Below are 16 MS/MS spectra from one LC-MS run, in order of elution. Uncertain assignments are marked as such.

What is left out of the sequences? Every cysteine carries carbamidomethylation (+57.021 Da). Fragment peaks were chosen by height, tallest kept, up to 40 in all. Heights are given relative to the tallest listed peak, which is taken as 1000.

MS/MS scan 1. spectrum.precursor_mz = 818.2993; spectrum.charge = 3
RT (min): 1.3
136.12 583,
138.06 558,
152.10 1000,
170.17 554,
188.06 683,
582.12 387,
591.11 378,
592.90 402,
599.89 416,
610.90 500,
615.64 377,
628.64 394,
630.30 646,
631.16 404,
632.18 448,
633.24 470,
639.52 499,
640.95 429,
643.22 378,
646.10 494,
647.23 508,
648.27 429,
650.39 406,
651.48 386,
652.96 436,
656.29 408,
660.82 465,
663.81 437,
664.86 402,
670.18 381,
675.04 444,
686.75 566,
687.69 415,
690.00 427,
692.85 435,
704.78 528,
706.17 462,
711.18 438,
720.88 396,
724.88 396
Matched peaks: none
Top candidate: no reliable match
Observed mass: 2451.876 Da

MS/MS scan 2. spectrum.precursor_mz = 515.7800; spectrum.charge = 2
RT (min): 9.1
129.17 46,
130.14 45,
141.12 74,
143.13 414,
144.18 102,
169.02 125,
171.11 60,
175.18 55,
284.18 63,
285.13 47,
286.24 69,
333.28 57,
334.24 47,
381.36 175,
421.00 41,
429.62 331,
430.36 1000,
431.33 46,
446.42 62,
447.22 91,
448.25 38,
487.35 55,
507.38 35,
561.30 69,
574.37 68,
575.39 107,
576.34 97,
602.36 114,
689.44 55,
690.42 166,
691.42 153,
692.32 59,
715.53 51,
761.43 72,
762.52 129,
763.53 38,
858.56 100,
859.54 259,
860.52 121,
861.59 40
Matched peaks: y1 +R at 175.18; y4 +IAK at 487.35; y5 +D at 602.36; y6 +I at 715.53; y2-NH3 at 286.24; b2-H2O at 169.02
Top candidate: EGEIDIAKR, 75%; else other, 25%
Observed mass: 1029.545 Da

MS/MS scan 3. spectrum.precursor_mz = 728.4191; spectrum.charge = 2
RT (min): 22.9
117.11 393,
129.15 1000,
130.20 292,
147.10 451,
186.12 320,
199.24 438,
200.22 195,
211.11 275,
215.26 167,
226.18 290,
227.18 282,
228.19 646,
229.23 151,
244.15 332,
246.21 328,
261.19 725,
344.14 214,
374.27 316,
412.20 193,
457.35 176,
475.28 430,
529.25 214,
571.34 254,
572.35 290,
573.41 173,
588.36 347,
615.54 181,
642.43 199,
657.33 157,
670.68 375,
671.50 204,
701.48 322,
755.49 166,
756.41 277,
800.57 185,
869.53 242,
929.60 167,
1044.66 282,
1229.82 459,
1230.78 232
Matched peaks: y1 +K at 147.10; y5 at 529.25; y7 +AT at 701.48; b5 at 642.43; b6 +I at 755.49; y1-H2O at 129.15; b2-H2O at 211.11
Top candidate: EVKERIATAVPDK, 55%; else MRRGSIPALVNNK, 20%; else other, 25%
Observed mass: 1454.824 Da

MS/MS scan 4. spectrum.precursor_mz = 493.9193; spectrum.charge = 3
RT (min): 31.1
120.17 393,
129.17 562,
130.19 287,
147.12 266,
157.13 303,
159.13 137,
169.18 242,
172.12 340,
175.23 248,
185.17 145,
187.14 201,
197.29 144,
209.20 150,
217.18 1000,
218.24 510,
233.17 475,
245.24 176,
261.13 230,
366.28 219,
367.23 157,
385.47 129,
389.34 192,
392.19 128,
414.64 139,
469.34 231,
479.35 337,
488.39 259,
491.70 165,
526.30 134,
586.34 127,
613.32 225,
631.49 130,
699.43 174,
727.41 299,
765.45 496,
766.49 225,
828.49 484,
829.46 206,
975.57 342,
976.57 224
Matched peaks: y1 +R at 175.23; y3 +TI at 389.34; y4 +H at 526.30; y5 +S at 613.32; y6 +N at 727.41; y7 +T at 828.49; y7^2 at 414.64; y8 +F at 975.57; y8^2 at 488.39; b2 +M(+15.99)I at 261.13; b3 +M at 392.19; y1-H2O at 157.13; y8-H2O^2 at 479.35; a2 at 233.17; imm. F at 120.17; y7+i at 829.46; y8+i at 976.57
Top candidate: M(+15.99)IMLFTNSHTIR, 55%; else MIM(+15.99)LFTNSHTIR, 45%
Observed mass: 1478.736 Da

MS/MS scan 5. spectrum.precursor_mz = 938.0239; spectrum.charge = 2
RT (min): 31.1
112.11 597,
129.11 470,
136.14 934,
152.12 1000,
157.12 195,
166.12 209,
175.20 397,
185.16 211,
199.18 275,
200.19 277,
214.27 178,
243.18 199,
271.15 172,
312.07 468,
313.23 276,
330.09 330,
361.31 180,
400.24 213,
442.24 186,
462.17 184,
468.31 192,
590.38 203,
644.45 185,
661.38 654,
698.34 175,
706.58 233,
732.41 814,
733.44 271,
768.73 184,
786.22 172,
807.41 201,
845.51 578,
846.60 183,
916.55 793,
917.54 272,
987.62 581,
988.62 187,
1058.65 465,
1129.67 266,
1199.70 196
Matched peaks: y1 +R at 175.20; y5 at 644.45; b6 at 706.58; y1-H2O at 157.12; y2-NH3 at 271.15; b5-NH3 at 590.38
Top candidate: HNQQVVLFHKLENLR, 60%; else other, 40%
Observed mass: 1874.033 Da

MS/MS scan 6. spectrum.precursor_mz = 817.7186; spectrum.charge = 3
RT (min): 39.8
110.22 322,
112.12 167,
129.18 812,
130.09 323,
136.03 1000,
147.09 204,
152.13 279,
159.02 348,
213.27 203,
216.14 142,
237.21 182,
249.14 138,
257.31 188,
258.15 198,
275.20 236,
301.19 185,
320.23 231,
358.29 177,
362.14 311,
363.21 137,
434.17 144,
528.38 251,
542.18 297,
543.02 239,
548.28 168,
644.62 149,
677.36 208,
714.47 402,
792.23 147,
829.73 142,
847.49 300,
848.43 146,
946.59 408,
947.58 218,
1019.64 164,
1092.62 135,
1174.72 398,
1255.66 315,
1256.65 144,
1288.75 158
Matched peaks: y1 +K at 147.09; y2 +Q at 275.20; y3 +S at 362.14; y4 +W at 548.28; y5 +E at 677.36; y6 +D at 792.23; y8 +NW at 1092.62; y9 +Y at 1255.66; y16^2 at 1019.64; b3 +KTA at 301.19; b8 at 847.49; b9 +V at 946.59; b10^2 +H at 542.18; y1-H2O at 129.18; y2-H2O at 257.31; y2-NH3 at 258.15; b2-NH3 at 213.27; b7-H2O at 714.47; imm. H at 110.22; imm. Y at 136.03; imm. W at 159.02; b8+i at 848.43; b9+i at 947.58; y9+i at 1256.65
Top candidate: KTAICGTDVHIYNWDEWSQK, 99%
Formula: C109H159N29O34S | Calculated mass: 2450.1325 Da | Explained intensity: 68% | Bonds covered: 13 of 19 | Observed mass: 2450.134 Da

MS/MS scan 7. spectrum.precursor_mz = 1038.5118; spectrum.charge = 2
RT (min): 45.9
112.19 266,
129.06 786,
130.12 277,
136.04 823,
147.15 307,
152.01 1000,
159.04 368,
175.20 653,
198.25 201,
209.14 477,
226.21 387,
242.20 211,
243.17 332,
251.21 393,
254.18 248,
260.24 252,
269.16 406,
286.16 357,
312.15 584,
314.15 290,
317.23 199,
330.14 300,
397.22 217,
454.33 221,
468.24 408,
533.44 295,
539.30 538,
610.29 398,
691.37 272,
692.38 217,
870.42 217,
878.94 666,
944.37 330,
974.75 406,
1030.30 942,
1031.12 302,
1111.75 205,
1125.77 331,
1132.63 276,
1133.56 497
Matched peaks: y1 +R at 175.20; y5 at 691.37; y9 at 1132.63; b2 +ER at 286.16; b8 at 944.37; b2-NH3 at 269.16; imm. W at 159.04
Top candidate: ERFPTLSLPNTEWNSER, 90%
Formula: C91H138N26O30 | Calculated mass: 2075.0072 Da | Explained intensity: 17% | Bonds covered: 4 of 16 | Observed mass: 2075.009 Da

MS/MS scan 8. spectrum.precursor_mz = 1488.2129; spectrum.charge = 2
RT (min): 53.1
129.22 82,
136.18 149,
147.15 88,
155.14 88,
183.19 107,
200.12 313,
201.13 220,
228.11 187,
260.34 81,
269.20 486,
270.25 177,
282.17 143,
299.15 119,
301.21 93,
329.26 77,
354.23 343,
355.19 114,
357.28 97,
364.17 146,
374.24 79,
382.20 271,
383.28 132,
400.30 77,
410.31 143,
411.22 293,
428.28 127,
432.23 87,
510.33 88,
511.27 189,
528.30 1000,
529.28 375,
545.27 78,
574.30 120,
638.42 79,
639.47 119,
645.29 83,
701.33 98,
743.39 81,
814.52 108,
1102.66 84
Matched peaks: y1 +K at 147.15; y2 +I at 260.34; y3 +N at 374.24; y5 +PG at 528.30; y7 +SQ at 743.39; y10 +EET at 1102.66; b2 +QV at 228.11; b3 +A at 299.15; b4 +E at 428.28; y1-H2O at 129.22; y3-NH3 at 357.28; y5-H2O at 510.33; y5-NH3 at 511.27; y6-H2O at 638.42; y6-NH3 at 639.47; b3-NH3 at 282.17; b4-H2O at 410.31; b4-NH3 at 411.22; b5-NH3 at 574.30; b6-NH3 at 645.29; a2 at 200.12; a4 at 400.30; imm. Y at 136.18; y5+i at 529.28
Top candidate: QVAEYADGIGPDYHMLIEETSQPGNIK, 90%
Formula: C130H199N33O45S | Calculated mass: 2974.4019 Da | Explained intensity: 62% | Bonds covered: 9 of 26 | Observed mass: 2974.411 Da

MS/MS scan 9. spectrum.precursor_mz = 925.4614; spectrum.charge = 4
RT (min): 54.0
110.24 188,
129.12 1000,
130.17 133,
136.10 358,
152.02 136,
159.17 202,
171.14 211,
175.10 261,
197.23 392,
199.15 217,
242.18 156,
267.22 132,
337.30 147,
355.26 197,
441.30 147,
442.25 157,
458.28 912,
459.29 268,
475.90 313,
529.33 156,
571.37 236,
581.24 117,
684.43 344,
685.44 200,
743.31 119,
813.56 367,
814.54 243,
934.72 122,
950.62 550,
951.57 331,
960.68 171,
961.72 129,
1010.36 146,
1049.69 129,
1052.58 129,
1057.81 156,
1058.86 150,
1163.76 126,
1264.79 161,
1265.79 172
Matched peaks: y1 +R at 175.10; y3 +PW at 458.28; y4 +I at 571.37; y5 +L at 684.43; y6 +E at 813.56; y7 +H at 950.62; y7^2 at 475.90; y8 +V at 1049.69; y9 +N at 1163.76; y10 +T at 1264.79; y16^2 at 960.68; y17^2 +V at 1010.36; y27^3 at 1057.81; b2 +KI at 242.18; b3 +I at 355.26; b4 +S at 442.25; b5 +S at 529.33; y3-NH3 at 441.30; b3-H2O at 337.30; imm. H at 110.24; imm. Y at 136.10; imm. W at 159.17; y3+i at 459.29; y5+i at 685.44; y6+i at 814.54; y7+i at 951.57
Top candidate: KIISSPTWSGLEDEHVSYNAGYTNVHELIPWR, 99%
Formula: C168H248N44O51 | Calculated mass: 3697.8165 Da | Explained intensity: 68% | Bonds covered: 15 of 31 | Observed mass: 3697.816 Da

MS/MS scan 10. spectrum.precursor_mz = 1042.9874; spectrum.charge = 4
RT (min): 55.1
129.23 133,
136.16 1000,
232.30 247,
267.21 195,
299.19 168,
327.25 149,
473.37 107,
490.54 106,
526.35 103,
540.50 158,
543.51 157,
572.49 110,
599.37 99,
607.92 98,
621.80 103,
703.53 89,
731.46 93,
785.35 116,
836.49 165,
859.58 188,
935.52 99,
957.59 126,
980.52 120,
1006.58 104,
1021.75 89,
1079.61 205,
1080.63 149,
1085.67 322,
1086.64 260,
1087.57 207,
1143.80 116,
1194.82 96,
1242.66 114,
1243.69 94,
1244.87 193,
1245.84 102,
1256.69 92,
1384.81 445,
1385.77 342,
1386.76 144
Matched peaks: y4 at 473.37; y6 +EE at 731.46; y8 +GA at 859.58; y10 +PE at 1085.67; y10^2 at 543.51; y13 +PAM at 1384.81; y20^2 at 1143.80; y22^2 +TT at 1244.87; b8 at 980.52; b9 +V at 1079.61; b9^2 at 540.50; b10 +Y at 1242.66; b10^2 at 621.80; b11^2 +Y at 703.53; y1-H2O at 129.23; a2 at 267.21; imm. Y at 136.16; b9+i at 1080.63; y10+i at 1086.64; b10+i at 1243.69; y13+i at 1385.77
Top candidate: MYGEKQENVYYYITTLNENYHMPAMPEGAEEGIRK, 90%
Formula: C184H274N46O59S3 | Calculated mass: 4167.9016 Da | Explained intensity: 65% | Bonds covered: 11 of 34 | Observed mass: 4167.920 Da

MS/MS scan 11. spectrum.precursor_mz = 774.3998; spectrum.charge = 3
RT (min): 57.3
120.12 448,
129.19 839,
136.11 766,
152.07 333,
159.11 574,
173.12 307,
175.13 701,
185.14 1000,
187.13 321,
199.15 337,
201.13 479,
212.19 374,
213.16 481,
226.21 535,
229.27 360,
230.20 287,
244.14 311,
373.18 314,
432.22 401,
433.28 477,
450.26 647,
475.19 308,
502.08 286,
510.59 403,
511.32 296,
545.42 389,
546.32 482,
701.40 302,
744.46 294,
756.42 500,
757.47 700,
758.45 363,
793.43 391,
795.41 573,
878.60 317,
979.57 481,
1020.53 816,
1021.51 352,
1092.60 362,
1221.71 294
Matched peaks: none
Top candidate: unidentified
Observed mass: 2320.178 Da

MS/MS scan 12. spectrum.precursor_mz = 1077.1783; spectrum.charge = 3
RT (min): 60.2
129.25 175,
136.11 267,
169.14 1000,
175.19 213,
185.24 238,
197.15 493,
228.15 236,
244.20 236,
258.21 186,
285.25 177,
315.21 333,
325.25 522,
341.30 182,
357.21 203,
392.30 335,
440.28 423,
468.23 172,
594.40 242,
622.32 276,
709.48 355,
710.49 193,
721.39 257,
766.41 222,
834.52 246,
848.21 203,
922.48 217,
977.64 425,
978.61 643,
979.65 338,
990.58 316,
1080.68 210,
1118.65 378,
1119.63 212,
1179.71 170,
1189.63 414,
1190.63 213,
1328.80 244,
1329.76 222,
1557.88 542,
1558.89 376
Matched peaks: y1 +R at 175.19; y3 +GC at 392.30; y5 +TE at 622.32; y6 +V at 721.39; y7 +L at 834.52; y9 +GV at 990.58; y11 +GA at 1118.65; y12 +A at 1189.63; y16 at 1557.88; y17^2 +H at 848.21; b2 +AG at 129.25; b3 +V at 228.15; b4 +P at 325.25; y11+i at 1119.63; y12+i at 1190.63; y16+i at 1558.89
Top candidate: AGVPVQDM(+15.99)EMWQFHPTGIAGAGVLVTEGCR, 45%; else AGVPVQDMEM(+15.99)WQFHPTGIAGAGVLVTEGCR, 45%
Observed mass: 3228.513 Da

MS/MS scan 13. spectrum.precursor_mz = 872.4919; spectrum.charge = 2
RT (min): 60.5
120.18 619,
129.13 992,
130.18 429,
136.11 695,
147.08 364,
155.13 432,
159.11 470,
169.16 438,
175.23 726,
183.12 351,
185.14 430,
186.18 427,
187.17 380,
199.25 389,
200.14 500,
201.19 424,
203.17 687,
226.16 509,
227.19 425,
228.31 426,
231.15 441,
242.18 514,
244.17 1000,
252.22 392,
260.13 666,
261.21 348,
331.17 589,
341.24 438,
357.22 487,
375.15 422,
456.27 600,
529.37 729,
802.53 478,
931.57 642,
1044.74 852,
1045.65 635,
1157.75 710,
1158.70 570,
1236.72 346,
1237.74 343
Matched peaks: y1 +R at 175.23; y4 +KLL at 529.37; y7 +SAD at 802.53; y8 +E at 931.57; y9 +L at 1044.74; y10 +L at 1157.75; b2 +VM at 231.15; b4-H2O at 456.27; a2 at 203.17; y9+i at 1045.65; y10+i at 1158.70
Top candidate: VMENLLLESADKLLR, 99%
Formula: C76H134N20O24S | Calculated mass: 1742.9601 Da | Explained intensity: 33% | Bonds covered: 7 of 14 | Observed mass: 1742.969 Da

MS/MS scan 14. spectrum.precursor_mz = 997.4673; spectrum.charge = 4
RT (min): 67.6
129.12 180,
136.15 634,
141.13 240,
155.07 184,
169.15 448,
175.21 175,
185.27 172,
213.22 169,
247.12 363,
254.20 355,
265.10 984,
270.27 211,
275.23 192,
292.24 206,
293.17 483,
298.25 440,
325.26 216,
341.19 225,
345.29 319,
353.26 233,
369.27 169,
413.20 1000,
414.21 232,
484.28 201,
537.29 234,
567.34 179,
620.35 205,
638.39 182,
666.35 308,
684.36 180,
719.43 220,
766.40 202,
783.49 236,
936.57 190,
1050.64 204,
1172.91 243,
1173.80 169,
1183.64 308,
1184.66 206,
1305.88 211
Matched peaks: y1 +R at 175.21; y5 at 537.29; y6 +M(+15.99) at 684.36; y7 +V at 783.49; y11^2 at 638.39; y19^2 at 1172.91; b2 +EY at 293.17; y7-NH3 at 766.40; b2-H2O at 275.23; a2 at 265.10; imm. Y at 136.15
Top candidate: EYAPAEDPGVVSVSEIYQYYKEHGYETVVM(+15.99)GASFR, 60%; else other, 40%
Observed mass: 3985.840 Da

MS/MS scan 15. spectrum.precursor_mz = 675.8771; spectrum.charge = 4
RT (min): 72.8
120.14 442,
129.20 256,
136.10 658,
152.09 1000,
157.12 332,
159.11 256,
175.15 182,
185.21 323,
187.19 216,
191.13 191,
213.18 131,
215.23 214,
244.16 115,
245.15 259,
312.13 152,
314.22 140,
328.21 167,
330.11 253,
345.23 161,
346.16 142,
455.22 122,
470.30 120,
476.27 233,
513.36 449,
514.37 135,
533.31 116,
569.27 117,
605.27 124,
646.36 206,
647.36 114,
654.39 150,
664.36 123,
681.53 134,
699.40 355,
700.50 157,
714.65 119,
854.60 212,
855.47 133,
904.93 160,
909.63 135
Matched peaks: y1 +R at 175.15; y3 +AV at 345.23; y5 +PA at 513.36; y6 +W at 699.40; y8 +GV at 855.47; y13^2 at 714.65; b2 +LT at 215.23; y1-H2O at 157.12; b8-NH3 at 909.63; a2 at 187.19; b3-H2O or y3-NH3 at 328.21; imm. W at 159.11; y5+i at 514.37; y6+i at 700.50
Top candidate: LTMLLLQLPHIGQVQCGVWPAAVR, 90%
Formula: C123H202N34O30S2 | Calculated mass: 2699.4768 Da | Explained intensity: 33% | Bonds covered: 7 of 23 | Observed mass: 2699.479 Da

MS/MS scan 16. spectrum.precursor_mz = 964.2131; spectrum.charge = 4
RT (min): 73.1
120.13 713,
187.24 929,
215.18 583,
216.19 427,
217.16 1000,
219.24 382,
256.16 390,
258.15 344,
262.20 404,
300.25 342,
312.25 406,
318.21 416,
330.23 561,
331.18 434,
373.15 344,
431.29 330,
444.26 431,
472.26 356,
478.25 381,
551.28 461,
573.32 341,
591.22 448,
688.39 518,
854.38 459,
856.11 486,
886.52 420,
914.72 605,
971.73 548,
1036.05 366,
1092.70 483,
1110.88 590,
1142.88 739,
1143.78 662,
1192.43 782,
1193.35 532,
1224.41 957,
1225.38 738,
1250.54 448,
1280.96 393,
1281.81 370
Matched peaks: y5 at 551.28; y6 +H at 688.39; y11 at 1250.54; y17^2 at 914.72; y21^2 at 1142.88; y22^2 +Y at 1224.41; y23^2 +L at 1280.96; y23^3 at 854.38; b2 +IT at 215.18; b3 +D at 330.23; b4 +T at 431.29; a2 at 187.24; imm. F at 120.13
Top candidate: ITDTSSVFNTDLLYTIELGHGLNVAECMAHSAM(+15.99)AR, 90%
Formula: C164H261N45O56S3 | Calculated mass: 3852.8121 Da | Explained intensity: 38% | Bonds covered: 10 of 34 | Observed mass: 3852.823 Da

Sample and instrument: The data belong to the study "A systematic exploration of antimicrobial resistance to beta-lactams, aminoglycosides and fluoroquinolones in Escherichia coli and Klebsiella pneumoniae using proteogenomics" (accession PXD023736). The sample material stems from Escherichia coli. Sample details: material: cell pellet; medium: Mueller-Hinton II broth; time: overnight culture. Proteins were proteolysed with trypsin. Spectra were acquired by HCD fragmentation; the instrument was Orbitrap Fusion Lumos. Fragment tolerance: 0.5 m/z.